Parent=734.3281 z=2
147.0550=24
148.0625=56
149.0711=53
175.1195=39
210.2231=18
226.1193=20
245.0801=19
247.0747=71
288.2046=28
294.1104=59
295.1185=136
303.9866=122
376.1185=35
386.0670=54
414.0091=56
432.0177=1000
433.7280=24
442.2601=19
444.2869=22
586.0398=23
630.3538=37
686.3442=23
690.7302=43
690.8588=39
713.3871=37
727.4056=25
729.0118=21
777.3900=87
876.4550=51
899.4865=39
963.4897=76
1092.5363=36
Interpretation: MDEESVM(ox)DAGVIR
Probability: 0.99
Modifications: oxidation on M7
Chemical formula: C58H98N16O24S2
Calculated monoisotopic mass: 1466.6381 Da
Explained intensity: 20%
Bond coverage: 9 of 12
Measured neutral mass: 1466.642 Da
Ions assigned: 175.1195 is y1+, 247.0747 is b2+, 288.2046 is y2+, 376.1185 is b3+, 444.2869 is y4+, 630.3538 is y6+, 777.3900 is y7+, 876.4550 is y8+, 963.4897 is y9+, 1092.5363 is y10+

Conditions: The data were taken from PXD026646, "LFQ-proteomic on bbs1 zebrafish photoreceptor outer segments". Sample species: Danio rerio. Study of the role of Bbs1/BBSome in zebrafish photoreceptor outer segment protein composition. Outer segments were mechanically isolated and sucrose-gradient enriched from adult (5 month) zygotic bbs1 mutants and wild-type sibling controls (4 pooled samples each) and analysed by label-free quantitative proteomics. Conditions of this sample: material: photoreceptor outer segments (retina); genotype: bbs1 knockout; time: adult, 5 months; extract: sucrose gradient enriched outer segments. Cleaved with trypsin. Fragmentation: HCD; instrument: Q Exactive HF.